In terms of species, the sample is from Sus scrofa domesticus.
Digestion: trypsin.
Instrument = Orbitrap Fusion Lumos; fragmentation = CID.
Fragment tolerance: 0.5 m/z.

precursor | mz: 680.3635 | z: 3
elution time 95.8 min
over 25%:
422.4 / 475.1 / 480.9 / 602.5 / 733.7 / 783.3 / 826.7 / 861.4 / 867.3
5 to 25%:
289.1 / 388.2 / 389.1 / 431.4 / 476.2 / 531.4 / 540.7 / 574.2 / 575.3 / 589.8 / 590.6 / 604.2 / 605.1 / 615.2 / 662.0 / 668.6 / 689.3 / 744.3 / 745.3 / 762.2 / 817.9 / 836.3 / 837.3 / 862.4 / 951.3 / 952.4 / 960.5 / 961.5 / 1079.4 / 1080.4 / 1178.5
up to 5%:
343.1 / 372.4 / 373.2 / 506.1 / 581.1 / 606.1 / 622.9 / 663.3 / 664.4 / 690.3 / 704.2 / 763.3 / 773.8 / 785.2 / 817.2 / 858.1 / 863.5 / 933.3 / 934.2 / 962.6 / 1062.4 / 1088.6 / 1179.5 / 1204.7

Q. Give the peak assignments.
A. y2 = 289.1 | y3 = 388.2 | y3 M+1 = 389.1 | y4 = 475.1 | b7²⁺ = 480.9 | y9²⁺ = 540.7 | y5 = 574.2 | y5 M+1 = 575.3 | y10²⁺ = 589.8 | b9²⁺ = 602.5 | b3 = 604.2 | y6 = 689.3 | y6 M+1 = 690.3 | b11²⁺ = 733.7 | b5-H2O = 744.3 | b5 = 762.2 | b5 M+1 = 763.3 | b12-H2O²⁺ = 773.8 | b12²⁺ = 783.3 | b13²⁺ = 826.7 | y7 = 836.3 | y7 M+1 = 837.3 | b6 = 861.4 | b6 M+1 = 862.4 | y8 = 951.3 | y8 M+1 = 952.4 | b7 = 960.5 | y9-NH3 = 1062.4 | y9 = 1079.4 | y9 M+1 = 1080.4 | b8 = 1088.6 | y10 = 1178.5 | y10 M+1 = 1179.5

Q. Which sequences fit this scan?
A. {"(+229.16)-NFLASVVQDFDVSVNR": "secure, 99%"}

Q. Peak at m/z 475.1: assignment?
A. At m/z 475.1 the ion is y4, which denotes the last 4 residues (SVNR), charge 1+.

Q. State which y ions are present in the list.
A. y2, y3, y4, y5, y6, y7, y8, y9 and y10.